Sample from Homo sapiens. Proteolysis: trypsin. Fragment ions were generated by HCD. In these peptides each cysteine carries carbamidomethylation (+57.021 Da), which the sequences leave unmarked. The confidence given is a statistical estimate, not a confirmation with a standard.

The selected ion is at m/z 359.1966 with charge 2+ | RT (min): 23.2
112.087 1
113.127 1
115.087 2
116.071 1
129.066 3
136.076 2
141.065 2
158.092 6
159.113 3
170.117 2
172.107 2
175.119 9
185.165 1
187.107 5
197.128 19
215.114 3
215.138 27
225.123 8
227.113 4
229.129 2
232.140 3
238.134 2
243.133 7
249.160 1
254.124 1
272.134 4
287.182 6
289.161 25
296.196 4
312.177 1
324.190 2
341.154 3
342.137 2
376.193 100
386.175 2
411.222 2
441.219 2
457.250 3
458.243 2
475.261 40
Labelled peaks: 112.09 imm R-NH3, 158.09 y1-NH3, 159.11 internal-VS-CO, 175.12 y1, 187.11 internal-VS, 215.11 y2-NH3, 215.14 a2, 225.12 b2-H2O, 229.13 y5-H2O^2+, 232.14 y2, 238.13 y5^2+, 243.13 b2, 272.13 y3-NH3, 289.16 y3, 324.19 b3-H2O, 376.19 y4, 411.22 b4-H2O, 457.25 y5-H2O, 475.26 y5
Proposed sequence: ELVSGGR 0.99
Precursor mass error: -4.3 ppm; Explained intensity: 80%; Cleavages seen: 5 of 6; Protein's organism: Homo sapiens; Observed mass: 716.379 Da; Stretches of unproven order: E1-L2